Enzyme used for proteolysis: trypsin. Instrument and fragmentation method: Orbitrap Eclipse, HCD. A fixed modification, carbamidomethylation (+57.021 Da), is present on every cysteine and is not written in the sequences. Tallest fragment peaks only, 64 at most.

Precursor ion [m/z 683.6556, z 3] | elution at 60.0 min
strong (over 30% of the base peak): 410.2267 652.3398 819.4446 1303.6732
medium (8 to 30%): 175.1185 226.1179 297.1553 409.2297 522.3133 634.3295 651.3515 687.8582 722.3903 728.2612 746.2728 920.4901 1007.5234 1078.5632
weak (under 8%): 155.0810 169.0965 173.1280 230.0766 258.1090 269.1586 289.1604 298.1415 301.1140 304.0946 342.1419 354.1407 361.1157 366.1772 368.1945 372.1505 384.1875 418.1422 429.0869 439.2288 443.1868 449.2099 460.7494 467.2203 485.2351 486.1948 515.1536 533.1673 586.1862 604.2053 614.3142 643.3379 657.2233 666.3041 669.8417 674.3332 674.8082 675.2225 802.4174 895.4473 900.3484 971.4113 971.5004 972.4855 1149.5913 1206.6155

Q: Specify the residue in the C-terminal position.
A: Arginine [R].

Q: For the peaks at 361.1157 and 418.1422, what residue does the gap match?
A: The difference is 57.0265, which corresponds to glycine (G), residue mass 57.0215.

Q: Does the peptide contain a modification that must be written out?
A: No, none to report.

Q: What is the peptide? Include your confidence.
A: DGMGGDAAAPGAASTPAELPHR 0.99

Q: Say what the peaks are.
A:
* 819.4446 = y7
* 652.3398 = y13++
* 410.2267 = y7++
* 1303.6732 = y13
* 409.2297 = y3
* 1007.5234 = y9
* 746.2728 = b9
* 226.1179 = APG internal
* 920.4901 = y8
* 297.1553 = AAPG internal
* 1078.5632 = y10
* 522.3133 = y4
* 687.8582 = y14++
* 722.3903 = y6
* 651.3515 = y5
* 728.2612 = b9-H2O
* 175.1185 = y1
* 634.3295 = y5-NH3
* 643.3379 = y13-H2O++
* 361.1157 = b4
* 304.0946 = b3
* 1206.6155 = y12
* 155.0810 = PG internal
* 900.3484 = b11
* 657.2233 = b8-H2O
* 586.1862 = b7-H2O
* 460.7494 = y8++
* 515.1536 = b6-H2O
* 169.0965 = AP internal
* 301.1140 = GGDA internal
* 533.1673 = b6
* 298.1415 = PAE internal
* 258.1090 = DAA internal
* 384.1875 = PGAAS internal
* 485.2351 = PGAAST internal
* 1149.5913 = y11
* 230.0766 = GGD internal
* 604.2053 = b7
* 802.4174 = y7-NH3
* 418.1422 = b5

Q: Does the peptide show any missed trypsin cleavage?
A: Missed cleavages: none.

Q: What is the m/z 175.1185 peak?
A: What appears at m/z 175.1185 is y1, namely the last residue (R), charge 1+.

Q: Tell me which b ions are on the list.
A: b3, b4, b5, b6, b7, b9 and b11.

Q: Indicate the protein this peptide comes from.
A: Lectin, mannose-binding, 1 (Lman1, A0A8C2LZ98), residues 31 to 52.